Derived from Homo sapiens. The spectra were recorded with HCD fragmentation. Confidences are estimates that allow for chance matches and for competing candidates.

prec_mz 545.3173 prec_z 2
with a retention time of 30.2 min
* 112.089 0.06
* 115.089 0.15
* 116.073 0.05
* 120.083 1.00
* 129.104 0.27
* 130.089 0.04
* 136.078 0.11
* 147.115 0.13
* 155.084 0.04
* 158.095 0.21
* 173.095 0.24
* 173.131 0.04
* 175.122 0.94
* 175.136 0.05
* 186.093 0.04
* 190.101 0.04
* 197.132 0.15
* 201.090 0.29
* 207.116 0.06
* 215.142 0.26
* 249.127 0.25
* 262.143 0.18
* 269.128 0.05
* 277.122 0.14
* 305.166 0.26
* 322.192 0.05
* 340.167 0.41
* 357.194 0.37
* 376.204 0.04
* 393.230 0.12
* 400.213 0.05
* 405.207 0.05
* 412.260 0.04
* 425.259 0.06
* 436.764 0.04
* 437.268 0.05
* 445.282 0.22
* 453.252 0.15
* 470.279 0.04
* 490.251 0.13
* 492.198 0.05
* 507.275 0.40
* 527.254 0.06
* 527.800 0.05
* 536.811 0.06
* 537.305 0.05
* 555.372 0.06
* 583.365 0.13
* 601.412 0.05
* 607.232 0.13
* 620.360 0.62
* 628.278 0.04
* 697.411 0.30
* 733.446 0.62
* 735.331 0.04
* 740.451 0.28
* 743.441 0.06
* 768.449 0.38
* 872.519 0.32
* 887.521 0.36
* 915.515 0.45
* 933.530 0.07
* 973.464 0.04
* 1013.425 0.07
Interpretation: (ac)-WKIINAFR 99%
Modified residues: acetylation on the N-terminus
Error: +6.4 ppm
Protein match: Carnosine N-methyltransferase (CARNMT1, Q8N4J0)
Residues: 67-74
Observed mass: 1088.620 Da
Order taken from the database: W1-K2
Marked peaks: 112.089 (R-17 immonium), 120.083 (F immonium), 158.095 (y(1)-17), 175.122 (y(1)), 305.166 (y(2)-17), 322.192 (y(2)), 340.167 (b(2)-17), 357.194 (b(2)), 376.204 (y(3)-17), 393.230 (y(3)), 412.260 (internal IINA), 453.252 (b(3)-17), 470.279 (b(3)), 490.251 (y(4)-17), 507.275 (y(4)), 536.811 (precursor-17^2), 555.372 (a(4)), 583.365 (b(4)), 620.360 (y(5)), 697.411 (b(5)), 733.446 (y(6)), 740.451 (a(6)), 768.449 (b(6)), 887.521 (a(7)), 915.515 (b(7))